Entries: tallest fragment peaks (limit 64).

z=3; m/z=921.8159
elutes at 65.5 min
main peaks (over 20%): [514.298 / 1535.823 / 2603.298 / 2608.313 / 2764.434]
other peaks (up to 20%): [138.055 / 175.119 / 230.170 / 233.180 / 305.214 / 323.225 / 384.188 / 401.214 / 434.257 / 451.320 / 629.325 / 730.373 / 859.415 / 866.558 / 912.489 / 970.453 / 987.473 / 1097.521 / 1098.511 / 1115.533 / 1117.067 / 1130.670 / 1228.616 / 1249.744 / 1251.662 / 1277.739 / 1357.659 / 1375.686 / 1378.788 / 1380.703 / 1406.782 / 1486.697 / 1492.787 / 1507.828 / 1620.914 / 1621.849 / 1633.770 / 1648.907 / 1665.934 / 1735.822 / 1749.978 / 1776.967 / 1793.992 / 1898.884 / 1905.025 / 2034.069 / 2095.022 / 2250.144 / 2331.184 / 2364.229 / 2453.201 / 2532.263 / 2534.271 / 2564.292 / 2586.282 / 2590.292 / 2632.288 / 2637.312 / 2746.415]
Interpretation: (+304.21)-EK(+304.21)YTFEEIQQETDIPER
Chance of being right: 99%
PTMs: a TMTpro tag on the N-terminus and a TMTpro tag on K2
Theoretical neutral mass: 2762.4260 Da
Mass error: -0.0 ppm
Matched intensity: 48%
Bonds covered: 14 of 16
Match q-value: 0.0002
Source protein: Cullin-3 (Cul3, B5DF89)
Protein's organism: Rattus norvegicus
Residues the ladder does not order: Y3-T4, P15-E16
Assignments: 175.119 = y1+, 305.214 = intact tag, 384.188 = y3-NH3+, 401.214 = y3+, 434.257 = b1+, 514.298 = y4+, 629.325 = y5+, 730.373 = y6+, 859.415 = y7+, 866.558 = b2+, 970.453 = y8-NH3+, 987.473 = y8+, 1097.521 = y9-H2O+, 1098.511 = y9-NH3+, 1115.533 = y9+, 1117.067 = b13-NH3++, 1130.670 = b4+, 1228.616 = y10+, 1249.744 = a5+, 1277.739 = b5+, 1357.659 = y11+, 1378.788 = a6+, 1406.782 = b6+, 1486.697 = y12+, 1507.828 = a7+, 1535.823 = b7+, 1620.914 = a8+, 1633.770 = y13+, 1648.907 = b8+, 1776.967 = b9+, 1905.025 = b10+, 2034.069 = b11+, 2250.144 = b13+

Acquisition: In terms of species, the sample is from Rattus norvegicus. Recorded for this sample: material: hippocampus; time: young adult (8 weeks old at start); tmt mix: ethanol gavage and water gavage rats; fraction: 16. Digest: trypsin. Note that the instrument was Q Exactive HF.